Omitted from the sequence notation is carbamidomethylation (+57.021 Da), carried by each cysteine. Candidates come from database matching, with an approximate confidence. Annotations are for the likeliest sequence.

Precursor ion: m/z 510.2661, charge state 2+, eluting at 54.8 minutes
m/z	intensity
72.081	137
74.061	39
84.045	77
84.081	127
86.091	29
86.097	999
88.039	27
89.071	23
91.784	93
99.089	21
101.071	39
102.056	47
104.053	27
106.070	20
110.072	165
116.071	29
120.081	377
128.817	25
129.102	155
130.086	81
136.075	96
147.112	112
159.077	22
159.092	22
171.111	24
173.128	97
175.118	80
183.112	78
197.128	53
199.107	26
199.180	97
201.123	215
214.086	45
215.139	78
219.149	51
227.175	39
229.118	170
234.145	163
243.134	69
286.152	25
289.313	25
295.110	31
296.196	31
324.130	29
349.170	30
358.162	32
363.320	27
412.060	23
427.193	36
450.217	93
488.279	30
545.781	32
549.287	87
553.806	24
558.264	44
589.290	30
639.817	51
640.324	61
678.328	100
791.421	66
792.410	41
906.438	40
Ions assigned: immonium V = 72.081; immonium T = 74.061; immonium E-H2O = 84.045; immonium K-NH3 = 84.081; immonium L/I = 86.097; immonium D = 88.039; immonium E = 102.056; y1-H2O = 129.102; y1-NH3 = 130.086; y1 = 147.112; a2 = 201.123; int LE-CO = 215.139; b2 = 229.118; y2 = 234.145; int LE = 243.134; y3 = 349.170; int DLE = 358.162; y4 = 450.217; y5 = 549.287; y6 = 678.328; y8 = 906.438
Top hit: LDLEVTDSK (near certain, 99%)
Elemental formula: C43H74N10O18 | Cleavages seen: 8 of 8 | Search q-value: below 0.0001 | Protein: General vesicular transport factor p115 (Uso1, Q9Z1Z0) | Protein positions: 895-903 | Species: Mus musculus | Neutral mass: 1018.518 Da | Order taken from the database: none

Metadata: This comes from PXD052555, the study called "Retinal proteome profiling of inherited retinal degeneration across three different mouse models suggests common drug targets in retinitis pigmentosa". Sample origin: Mus musculus. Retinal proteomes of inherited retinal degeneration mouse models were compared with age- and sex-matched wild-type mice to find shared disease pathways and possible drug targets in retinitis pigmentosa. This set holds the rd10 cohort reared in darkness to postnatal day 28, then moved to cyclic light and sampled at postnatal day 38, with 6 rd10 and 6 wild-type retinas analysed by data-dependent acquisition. Protease for the digest: trypsin. Instrument and fragmentation method: Q Exactive, HCD.